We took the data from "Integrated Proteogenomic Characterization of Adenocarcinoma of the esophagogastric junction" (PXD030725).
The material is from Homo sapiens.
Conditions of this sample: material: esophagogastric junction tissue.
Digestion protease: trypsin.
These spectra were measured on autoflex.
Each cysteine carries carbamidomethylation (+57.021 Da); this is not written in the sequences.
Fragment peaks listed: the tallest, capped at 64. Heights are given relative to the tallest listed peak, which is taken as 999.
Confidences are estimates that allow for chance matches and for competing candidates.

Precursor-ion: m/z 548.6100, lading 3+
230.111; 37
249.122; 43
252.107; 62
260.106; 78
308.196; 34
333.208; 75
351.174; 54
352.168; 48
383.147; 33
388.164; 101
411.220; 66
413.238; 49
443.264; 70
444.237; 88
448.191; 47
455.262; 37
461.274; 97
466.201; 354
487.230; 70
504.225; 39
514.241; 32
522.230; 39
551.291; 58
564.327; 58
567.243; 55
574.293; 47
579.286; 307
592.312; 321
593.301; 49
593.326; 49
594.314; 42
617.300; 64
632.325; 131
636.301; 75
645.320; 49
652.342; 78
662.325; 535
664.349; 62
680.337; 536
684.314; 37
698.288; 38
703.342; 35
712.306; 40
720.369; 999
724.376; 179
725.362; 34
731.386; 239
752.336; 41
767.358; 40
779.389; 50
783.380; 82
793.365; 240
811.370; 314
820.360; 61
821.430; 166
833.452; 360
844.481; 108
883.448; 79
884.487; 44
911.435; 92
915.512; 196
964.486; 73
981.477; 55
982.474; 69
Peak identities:
333.208 → y3
461.274 → y4
592.312 → y5
720.369 → y7
833.452 → y8
964.486 → y9
252.107 → b3
351.174 → b4
466.201 → b5
579.286 → b6
680.337 → b7
811.370 → b8
981.477 → b10
443.264 → y4-H2O
444.237 → y4-NH3
574.293 → y5-H2O
703.342 → y7-NH3
448.191 → b5-H2O
662.325 → b7-H2O
793.365 → b8-H2O
551.291 → a6
652.342 → a7
783.380 → a8
260.106 → MQ internal
388.164 → GAMQ internal
Candidates:
1) GGHVDLTMLGAMQVSK - almost certain, 99%
Modified residues: none
Explained intensity: 65%
Bond coverage: 11 of 15
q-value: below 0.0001
From protein: Succinyl-CoA:3-ketoacid coenzyme A transferase 1, mitochondrial (OXCT1, P55809)
Protein positions: 391-406
Measured neutral mass: 1642.808 Da